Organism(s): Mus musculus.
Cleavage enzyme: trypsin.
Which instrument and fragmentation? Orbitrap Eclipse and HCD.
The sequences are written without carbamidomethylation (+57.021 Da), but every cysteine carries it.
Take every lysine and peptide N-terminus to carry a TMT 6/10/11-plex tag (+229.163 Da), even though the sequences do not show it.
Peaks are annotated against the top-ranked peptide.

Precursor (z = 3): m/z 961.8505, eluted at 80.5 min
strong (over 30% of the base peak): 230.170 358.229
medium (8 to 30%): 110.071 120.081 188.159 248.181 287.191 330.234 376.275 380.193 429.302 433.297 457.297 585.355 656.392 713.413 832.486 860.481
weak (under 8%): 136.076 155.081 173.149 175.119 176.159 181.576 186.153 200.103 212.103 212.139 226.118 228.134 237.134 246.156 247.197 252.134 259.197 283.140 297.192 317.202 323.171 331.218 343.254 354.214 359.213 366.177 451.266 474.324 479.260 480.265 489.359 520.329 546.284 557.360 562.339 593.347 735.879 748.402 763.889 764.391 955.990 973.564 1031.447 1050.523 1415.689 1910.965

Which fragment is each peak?
120.081: imm. F, 155.081: internal-PG, 200.103: internal-QA, 226.118: internal-GPA, 228.134: internal-VQ, 230.170: intact tag, 252.134: internal-PGP, 259.197: a1, 283.140: internal-GPAG, 287.191: b1, 323.171: internal-PGPA, 330.234: a2, 358.229: b2, 376.275: y1, 380.193: internal-PGPAG, 429.302: a3, 433.297: y2, 457.297: b3, 479.260: internal-PGPAGV, 557.360: a4, 562.339: y3, 585.355: b4, 656.392: b5, 713.413: b6, 748.402: y5, 832.486: a7, 860.481: b7, 955.990: y18^2, 973.564: b8, 1050.523: y9, 1415.689: y12-NH3, 1910.965: y18

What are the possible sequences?
GAVQAGFLPGPAGVPREGSGTGEEGK (confidence 99%)

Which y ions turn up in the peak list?
y1, y2, y3, y5, y9 and y18.

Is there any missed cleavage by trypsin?
1, C-terminal to R16.

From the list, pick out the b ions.
b1, b2, b3, b4, b5, b6, b7 and b8.

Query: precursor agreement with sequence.
Since the calculated m/z is 961.8503, the error works out to +0.2 ppm.